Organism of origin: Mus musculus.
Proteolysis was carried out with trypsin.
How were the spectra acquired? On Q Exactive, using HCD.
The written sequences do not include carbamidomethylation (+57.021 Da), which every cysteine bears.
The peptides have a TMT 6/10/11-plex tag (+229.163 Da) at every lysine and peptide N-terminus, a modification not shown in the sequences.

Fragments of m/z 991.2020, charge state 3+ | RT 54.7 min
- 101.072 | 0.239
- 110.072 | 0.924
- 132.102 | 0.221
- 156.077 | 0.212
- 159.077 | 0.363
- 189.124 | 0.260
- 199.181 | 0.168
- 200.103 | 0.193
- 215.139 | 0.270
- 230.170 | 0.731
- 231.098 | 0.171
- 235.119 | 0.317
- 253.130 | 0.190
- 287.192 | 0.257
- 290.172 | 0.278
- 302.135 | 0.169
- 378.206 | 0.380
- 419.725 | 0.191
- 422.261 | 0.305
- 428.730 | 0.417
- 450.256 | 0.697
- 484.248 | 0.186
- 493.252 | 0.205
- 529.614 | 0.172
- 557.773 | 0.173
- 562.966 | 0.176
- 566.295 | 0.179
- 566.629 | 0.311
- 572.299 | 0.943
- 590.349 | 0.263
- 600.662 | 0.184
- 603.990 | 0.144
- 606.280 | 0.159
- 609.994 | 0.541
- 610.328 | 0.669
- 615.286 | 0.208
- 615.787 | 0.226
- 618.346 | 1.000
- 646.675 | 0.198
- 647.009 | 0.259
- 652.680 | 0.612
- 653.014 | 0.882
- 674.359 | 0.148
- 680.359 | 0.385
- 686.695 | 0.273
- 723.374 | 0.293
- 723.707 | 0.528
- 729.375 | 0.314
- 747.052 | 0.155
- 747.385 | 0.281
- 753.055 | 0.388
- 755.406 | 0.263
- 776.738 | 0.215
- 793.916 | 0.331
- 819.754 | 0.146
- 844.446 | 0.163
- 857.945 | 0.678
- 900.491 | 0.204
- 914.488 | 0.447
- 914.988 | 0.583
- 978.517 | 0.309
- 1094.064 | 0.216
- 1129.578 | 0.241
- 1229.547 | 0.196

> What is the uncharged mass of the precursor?
2970.584 Da, the result of (m/z minus 1.00728) times 3.

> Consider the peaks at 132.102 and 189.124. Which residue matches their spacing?
Gap: 57.022 | Match: glycine (G) | Residue mass: 57.021

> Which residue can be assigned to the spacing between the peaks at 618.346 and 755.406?
Here the gap is 137.060, a match for histidine (H) with its residue mass of 137.059.

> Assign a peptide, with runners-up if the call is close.
1. GYPAHTEEDKQIQTEAAQLLTGL, secure

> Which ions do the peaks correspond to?
Imm-Q 101.072 | Imm-H 110.072 | y1 132.102 | y2 189.124 | intact tag 230.170 | b1 287.192 | y3 290.172 | internal TEA 302.135 | b5^2 378.206 | b6-H2O^2 419.725 | a2 422.261 | b6^2 428.730 | b2 450.256 | b7-H2O^2 484.248 | b7^2 493.252 | b8^2 557.773 | a4 590.349 | b9-H2O^2 606.280 | b9^2 615.286 | b9^2 iso1 615.787 | b4 618.346 | b5 755.406 | b10^2 793.916 | b11^2 857.945 | b12^2 914.488 | b12^2 iso1 914.988 | b13^2 978.517

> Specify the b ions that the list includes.
b1, b2, b4, b5, b6, b7, b8, b9, b10, b11, b12 and b13.

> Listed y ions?
y1, y2 and y3.

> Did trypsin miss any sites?
n = 1; after K10.

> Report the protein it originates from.
Regulator of microtubule dynamics protein 1 (Rmdn1, Q9DCV4), residues 283 to 305.